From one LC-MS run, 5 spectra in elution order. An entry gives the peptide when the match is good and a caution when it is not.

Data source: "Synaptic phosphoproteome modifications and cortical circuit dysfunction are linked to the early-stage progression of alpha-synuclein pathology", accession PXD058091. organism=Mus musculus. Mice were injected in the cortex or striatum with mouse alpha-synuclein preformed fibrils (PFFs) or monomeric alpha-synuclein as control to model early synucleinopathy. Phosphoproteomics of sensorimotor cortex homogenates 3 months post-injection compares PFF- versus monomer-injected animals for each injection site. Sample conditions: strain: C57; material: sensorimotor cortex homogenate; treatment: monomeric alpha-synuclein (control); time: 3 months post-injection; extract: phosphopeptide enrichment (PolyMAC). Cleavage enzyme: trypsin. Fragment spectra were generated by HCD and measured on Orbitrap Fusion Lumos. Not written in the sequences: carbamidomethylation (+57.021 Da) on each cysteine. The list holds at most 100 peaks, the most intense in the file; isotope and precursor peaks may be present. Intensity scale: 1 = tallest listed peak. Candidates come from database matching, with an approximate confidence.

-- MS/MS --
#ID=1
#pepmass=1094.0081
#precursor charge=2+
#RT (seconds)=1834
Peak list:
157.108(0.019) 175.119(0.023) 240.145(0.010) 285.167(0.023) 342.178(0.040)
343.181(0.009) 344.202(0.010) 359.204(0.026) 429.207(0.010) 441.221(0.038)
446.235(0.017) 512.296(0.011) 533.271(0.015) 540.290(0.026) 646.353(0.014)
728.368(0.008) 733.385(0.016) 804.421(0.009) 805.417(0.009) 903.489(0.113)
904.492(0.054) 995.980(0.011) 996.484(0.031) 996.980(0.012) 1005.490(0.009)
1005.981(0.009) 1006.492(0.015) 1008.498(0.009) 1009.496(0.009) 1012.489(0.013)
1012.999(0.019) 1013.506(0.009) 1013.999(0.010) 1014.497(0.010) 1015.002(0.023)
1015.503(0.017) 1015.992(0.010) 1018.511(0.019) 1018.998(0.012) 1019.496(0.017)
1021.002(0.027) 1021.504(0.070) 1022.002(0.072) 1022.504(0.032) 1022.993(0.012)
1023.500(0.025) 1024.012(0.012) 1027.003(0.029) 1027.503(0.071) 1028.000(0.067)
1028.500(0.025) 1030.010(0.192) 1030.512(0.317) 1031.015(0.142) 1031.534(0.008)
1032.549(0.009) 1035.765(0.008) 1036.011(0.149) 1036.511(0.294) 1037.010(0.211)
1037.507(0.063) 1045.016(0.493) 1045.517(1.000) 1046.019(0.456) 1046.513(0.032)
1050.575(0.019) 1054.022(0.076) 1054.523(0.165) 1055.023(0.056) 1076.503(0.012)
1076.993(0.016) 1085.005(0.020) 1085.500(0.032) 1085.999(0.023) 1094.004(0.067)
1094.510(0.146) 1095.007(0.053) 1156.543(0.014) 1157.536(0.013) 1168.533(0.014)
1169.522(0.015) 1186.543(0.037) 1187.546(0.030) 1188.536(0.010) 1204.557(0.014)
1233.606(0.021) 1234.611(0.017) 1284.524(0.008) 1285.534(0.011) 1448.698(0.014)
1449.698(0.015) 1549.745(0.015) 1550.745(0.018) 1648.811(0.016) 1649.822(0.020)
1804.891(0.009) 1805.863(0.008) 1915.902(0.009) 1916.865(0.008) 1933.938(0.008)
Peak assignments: 175.119 y1 +R, 359.204 y3 +PS, 446.235 y4 +S, 533.271 y5 +S, 646.353 y6 +L, 733.385 y7 +S, 804.421 y8 +A, 903.489 y9 +V, 1018.511 y10 +D, 1233.606 y12 +SQ, 1448.698 y14 +SQ, 1549.745 y15 +T, 1648.811 y16 +V, 285.167 b2 +RQ, 1284.524 b11, 157.108 y1-H2O, 342.178 y3-NH3, 429.207 y4-NH3, 441.221 b4-H3PO4, 540.290 b5-H3PO4, 728.368 b7-H3PO4, 1186.543 b11-H3PO4, 1045.016 parent-H3PO4 2+, 1085.005 parent-H2O 2+, 1085.500 parent-NH3 2+, 1094.004 parent 2+, 343.181 y3-NH3 iso1, 805.417 y8 iso1, 904.492 y9 iso1, 1045.517 parent-H3PO4 2+ iso1, 1046.019 parent-H3PO4 2+ iso2, 1046.513 parent-H3PO4 2+ iso3, 1085.999 parent-NH3 2+ iso1, 1094.510 parent 2+ iso1, 1095.007 parent 2+ iso2, 1187.546 b11-H3PO4 iso1, 1234.611 y12 iso1, 1285.534 b11 iso1, 1449.698 y14 iso1, 1550.745 y15 iso1, 1649.822 y16 iso1
Possible identities:
- RQS(ph)SVTSQSQDVASLSSPSR (50%)
- RQSS(ph)VTSQSQDVASLSSPSR (50%)
Too few site-determining ions to place the modification firmly.

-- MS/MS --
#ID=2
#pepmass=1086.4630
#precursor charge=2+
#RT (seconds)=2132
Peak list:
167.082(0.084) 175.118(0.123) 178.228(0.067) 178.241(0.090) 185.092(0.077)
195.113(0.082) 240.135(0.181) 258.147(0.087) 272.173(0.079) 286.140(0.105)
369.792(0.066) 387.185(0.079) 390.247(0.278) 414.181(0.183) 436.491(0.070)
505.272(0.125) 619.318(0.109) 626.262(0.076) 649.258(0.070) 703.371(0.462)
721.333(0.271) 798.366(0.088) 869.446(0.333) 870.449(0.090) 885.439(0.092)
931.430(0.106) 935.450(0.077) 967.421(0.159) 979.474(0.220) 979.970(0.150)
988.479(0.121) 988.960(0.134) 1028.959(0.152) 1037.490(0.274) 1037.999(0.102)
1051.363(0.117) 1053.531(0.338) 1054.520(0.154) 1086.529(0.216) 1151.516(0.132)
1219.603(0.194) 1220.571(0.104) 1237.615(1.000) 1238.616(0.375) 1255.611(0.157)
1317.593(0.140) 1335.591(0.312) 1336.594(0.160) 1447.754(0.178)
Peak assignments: 175.118 y1 +R, 390.247 y3 +SK, 505.272 y4 +D, 703.371 y6 +PT, 967.421 y8 +PS(ph), 1151.516 y10 +PS, 1335.591 y12 +PS, 869.446 y8-H3PO4, 1053.531 y10-H3PO4, 1237.615 y12-H3PO4, 1447.754 y14-H3PO4, 626.262 b7-H3PO4, 167.082 int PS-H2O, 185.092 int PS, 649.258 int PSSS(ph)PI, 870.449 y8-H3PO4 iso1, 1238.616 y12-H3PO4 iso1, 1336.594 y12 iso1
Possible identities:
- MGPSSS(ph)PIPSPSPS(ph)PTDSKR (50%)
- MGPS(ph)SSPIPSPSPS(ph)PTDSKR (25%)
- MGPSS(ph)SPIPSPSPS(ph)PTDSKR (10%)
Too few site-determining ions to place the modification firmly.

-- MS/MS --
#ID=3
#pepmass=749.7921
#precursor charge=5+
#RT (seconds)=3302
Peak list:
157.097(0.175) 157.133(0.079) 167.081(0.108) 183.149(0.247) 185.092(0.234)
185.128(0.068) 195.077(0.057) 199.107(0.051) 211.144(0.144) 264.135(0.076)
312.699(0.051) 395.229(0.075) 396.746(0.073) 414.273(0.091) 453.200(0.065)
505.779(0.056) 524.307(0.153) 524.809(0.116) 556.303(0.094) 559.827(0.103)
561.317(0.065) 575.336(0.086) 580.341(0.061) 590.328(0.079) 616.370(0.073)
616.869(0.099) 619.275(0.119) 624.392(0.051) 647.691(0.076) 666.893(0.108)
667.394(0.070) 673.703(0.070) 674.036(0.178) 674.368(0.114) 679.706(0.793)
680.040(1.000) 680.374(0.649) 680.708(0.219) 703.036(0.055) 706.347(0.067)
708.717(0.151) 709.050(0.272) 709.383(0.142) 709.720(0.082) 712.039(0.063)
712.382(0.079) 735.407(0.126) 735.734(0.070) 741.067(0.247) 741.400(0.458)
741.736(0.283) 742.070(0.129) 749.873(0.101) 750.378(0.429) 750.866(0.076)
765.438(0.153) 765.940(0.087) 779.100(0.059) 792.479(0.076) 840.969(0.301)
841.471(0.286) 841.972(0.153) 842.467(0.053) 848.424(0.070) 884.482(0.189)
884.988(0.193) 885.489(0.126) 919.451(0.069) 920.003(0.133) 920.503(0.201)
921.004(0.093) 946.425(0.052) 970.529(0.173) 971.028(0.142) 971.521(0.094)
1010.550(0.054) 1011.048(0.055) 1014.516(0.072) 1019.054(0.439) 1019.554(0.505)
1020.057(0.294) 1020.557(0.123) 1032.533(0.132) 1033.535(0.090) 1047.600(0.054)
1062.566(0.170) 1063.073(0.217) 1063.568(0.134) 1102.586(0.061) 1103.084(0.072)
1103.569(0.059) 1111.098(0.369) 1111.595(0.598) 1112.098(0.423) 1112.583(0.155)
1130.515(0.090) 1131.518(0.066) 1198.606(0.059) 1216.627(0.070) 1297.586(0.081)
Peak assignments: 624.392 y5, 312.699 y5 2+, 792.479 y7 +PA, 396.746 y7 2+, 1047.600 y10 +PAS, 524.307 y10 2+, 559.827 y11 2+ +A, 616.370 y12 2+ +L, 666.893 y13 2+ +T, 840.969 y16 2+ +PNH, 884.482 y17 2+ +S, 920.003 y18 2+ +A, 970.529 y19 2+ +T, 1019.054 y20 2+ +P, 679.706 y20 3+, 1062.566 y21 2+ +S, 708.717 y21 3+, 1111.098 y22 2+ +P, 741.067 y22 3+, 185.128 b2 +IA, 414.273 b4 +KT, 1130.515 b10, 1010.550 y20-NH3 2+, 1102.586 y22-NH3 2+, 580.341 b6-H3PO4, 1032.533 b10-H3PO4, 1216.627 b12-H3PO4, 1297.586 b12-NH3, 157.133 a2, 157.097 int PS-CO, 167.081 int PS-H2O, 183.149 int PL-CO, 185.092 int PS, 199.107 int TP, 211.144 int PL, 395.229 int PSPL, 453.200 int PPEE, 524.809 y10 2+ iso1, 616.869 y12 2+ iso1, 667.394 y13 2+ iso1, 680.040 y20 3+ iso1, 680.374 y20 3+ iso2, 680.708 y20 3+ iso3, 709.050 y21 3+ iso1, 709.383 y21 3+ iso2, 709.720 y21 3+ iso3, 741.400 y22 3+ iso1, 741.736 y22 3+ iso2, 742.070 y22 3+ iso3, 841.471 y16 2+ iso1, 841.972 y16 2+ iso2, 842.467 y16 2+ iso3, 884.988 y17 2+ iso1, 885.489 y17 2+ iso2, 920.503 y18 2+ iso1, 921.004 y18 2+ iso2, 971.028 y19 2+ iso1, 971.521 y19 2+ iso2, 1011.048 y20-NH3 2+ iso1, 1019.554 y20 2+ iso1, 1020.057 y20 2+ iso2, 1020.557 y20 2+ iso3, 1033.535 b10-H3PO4 iso1, 1063.073 y21 2+ iso1, 1063.568 y21 2+ iso2, 1103.084 y22-NH3 2+ iso1, 1111.595 y22 2+ iso1, 1112.098 y22 2+ iso2, 1131.518 b10 iso1
Possible identities:
- IAKTPS(ph)PPEEPSPLPSPTASPNHTLAPASPAPVRPR (95%)
PTMs: phosphorylation on S6
Mass error: +5.5 ppm

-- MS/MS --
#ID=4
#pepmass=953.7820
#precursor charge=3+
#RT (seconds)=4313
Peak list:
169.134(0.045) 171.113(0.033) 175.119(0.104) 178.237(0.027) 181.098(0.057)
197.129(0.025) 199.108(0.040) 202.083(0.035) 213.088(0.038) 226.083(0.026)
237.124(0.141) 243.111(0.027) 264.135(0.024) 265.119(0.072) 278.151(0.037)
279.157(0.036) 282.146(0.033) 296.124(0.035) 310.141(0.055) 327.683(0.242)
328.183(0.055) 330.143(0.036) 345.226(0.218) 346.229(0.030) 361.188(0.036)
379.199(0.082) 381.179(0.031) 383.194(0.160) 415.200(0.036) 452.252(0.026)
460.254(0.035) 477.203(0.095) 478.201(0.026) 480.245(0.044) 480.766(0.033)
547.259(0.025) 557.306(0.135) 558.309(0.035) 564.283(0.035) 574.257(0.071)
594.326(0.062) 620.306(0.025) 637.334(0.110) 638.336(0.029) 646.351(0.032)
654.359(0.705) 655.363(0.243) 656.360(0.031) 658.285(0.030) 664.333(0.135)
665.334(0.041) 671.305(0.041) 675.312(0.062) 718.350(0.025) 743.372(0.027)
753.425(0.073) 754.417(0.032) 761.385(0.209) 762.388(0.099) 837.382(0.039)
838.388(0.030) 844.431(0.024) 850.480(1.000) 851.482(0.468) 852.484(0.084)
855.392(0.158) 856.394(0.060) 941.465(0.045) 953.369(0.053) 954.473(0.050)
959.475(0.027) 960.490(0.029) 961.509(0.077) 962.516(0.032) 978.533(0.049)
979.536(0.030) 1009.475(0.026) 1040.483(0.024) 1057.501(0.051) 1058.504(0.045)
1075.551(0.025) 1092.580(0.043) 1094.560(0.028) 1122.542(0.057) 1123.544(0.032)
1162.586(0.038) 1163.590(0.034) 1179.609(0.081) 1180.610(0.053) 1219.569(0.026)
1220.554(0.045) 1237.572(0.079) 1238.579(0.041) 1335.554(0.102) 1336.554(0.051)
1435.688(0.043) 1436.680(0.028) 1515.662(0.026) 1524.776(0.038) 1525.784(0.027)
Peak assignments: 175.119 y1 +R, 345.226 y3 +AV, 460.254 y4 +D, 557.306 y5 +P, 654.359 y6 +P, 327.683 y6 2+, 753.425 y7 +V, 850.480 y8 +P, 978.533 y9 +Q, 1092.580 y10 +N, 1179.609 y11 +S, 1524.776 y14 +PTF, 1094.560 y21 2+, 265.119 b2 +TY, 1335.554 b12, 637.334 y6-NH3, 961.509 y9-NH3, 480.766 y9-H2O 2+, 1075.551 y10-NH3, 1162.586 y11-NH3, 477.203 b4-H3PO4, 574.257 b5-H3PO4, 671.305 b6-H3PO4, 855.392 b8-H3PO4, 1009.475 b10-H3PO4, 1122.542 b11-H3PO4, 1237.572 b12-H3PO4, 1435.688 b14-H3PO4, 237.124 a2, 169.134 int PV-CO, 171.113 int GL, 181.098 int PT-H2O, 197.129 int PV, 199.108 int PT, 202.083 int SN, 213.088 int DP, 243.111 int NQ, 264.135 int PPS-H2O, 282.146 int PPS, 310.141 int PPD, 330.143 int SNQ, 379.199 int PPPS, 381.179 int PPDA, 383.194 int PGLD, 452.252 int PSPGL, 480.245 int PGLDP, 675.312 int PTFSNQ, 328.183 y6 2+ iso1, 346.229 y3 iso1, 558.309 y5 iso1, 638.336 y6-NH3 iso1, 655.363 y6 iso1, 851.482 y8 iso1, 852.484 y8 iso2, 856.394 b8-H3PO4 iso1, 962.516 y9-NH3 iso1, 979.536 y9 iso1, 1123.544 b11-H3PO4 iso1, 1163.590 y11-NH3 iso1, 1180.610 y11 iso1, 1238.579 b12-H3PO4 iso1, 1336.554 b12 iso1, 1436.680 b14-H3PO4 iso1, 1525.784 y14 iso1
Possible identities:
- TYET(ph)PPPSPGLDPTFSNQPVPPDAVR (90%)
PTMs: phosphorylation on T4
Mass error: +2.7 ppm

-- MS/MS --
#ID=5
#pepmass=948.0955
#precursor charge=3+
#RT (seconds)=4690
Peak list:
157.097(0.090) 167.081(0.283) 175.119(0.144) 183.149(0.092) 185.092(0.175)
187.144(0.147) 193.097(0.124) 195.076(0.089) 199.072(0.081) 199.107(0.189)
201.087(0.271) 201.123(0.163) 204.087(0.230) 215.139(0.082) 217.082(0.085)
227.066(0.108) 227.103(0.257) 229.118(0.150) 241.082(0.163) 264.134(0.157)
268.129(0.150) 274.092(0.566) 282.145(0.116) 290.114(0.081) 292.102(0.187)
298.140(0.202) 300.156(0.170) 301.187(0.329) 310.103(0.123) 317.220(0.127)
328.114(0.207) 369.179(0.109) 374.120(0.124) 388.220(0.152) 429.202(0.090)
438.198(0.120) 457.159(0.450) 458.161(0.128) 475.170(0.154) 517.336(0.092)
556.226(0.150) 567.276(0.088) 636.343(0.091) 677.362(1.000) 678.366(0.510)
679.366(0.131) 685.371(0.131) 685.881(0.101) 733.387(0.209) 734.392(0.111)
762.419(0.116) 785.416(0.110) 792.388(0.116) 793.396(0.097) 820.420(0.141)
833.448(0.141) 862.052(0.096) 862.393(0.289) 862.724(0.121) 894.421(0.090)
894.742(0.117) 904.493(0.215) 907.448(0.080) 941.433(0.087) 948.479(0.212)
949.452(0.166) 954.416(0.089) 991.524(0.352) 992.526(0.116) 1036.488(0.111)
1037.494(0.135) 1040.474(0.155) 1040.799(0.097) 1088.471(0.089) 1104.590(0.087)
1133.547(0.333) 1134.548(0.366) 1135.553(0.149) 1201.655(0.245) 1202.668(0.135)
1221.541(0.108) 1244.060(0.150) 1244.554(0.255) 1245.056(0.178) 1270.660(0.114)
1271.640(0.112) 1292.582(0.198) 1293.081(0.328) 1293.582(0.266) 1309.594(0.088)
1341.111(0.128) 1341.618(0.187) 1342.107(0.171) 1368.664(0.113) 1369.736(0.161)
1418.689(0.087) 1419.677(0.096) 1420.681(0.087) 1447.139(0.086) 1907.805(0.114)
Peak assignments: 301.187 y3 +PGK, 388.220 y4 +S, 733.387 y7 +PTF, 820.420 y8 +S, 1036.488 y10 +SE, 1133.547 y11 +P, 567.276 y11 2+, 1418.689 y14 +PST, 290.114 b3-H2O, 193.097 a2, 734.392 y7 iso1, 1037.494 y10 iso1, 1134.548 y11 iso1, 1135.553 y11 iso2
Possible identities:
- GYSYFTGSSPPLS(ph)PSTPSESPTFSPGK (25%)
- GYSYFTGSS(ph)PPLSPSTPSESPTFSPGK (25%)
- GYSY(ph)FTGSSPPLSPSTPSESPTFSPGK (20%)
- GYSYFTGS(ph)SPPLSPSTPSESPTFSPGK (5%)
Too few site-determining ions to place the modification firmly.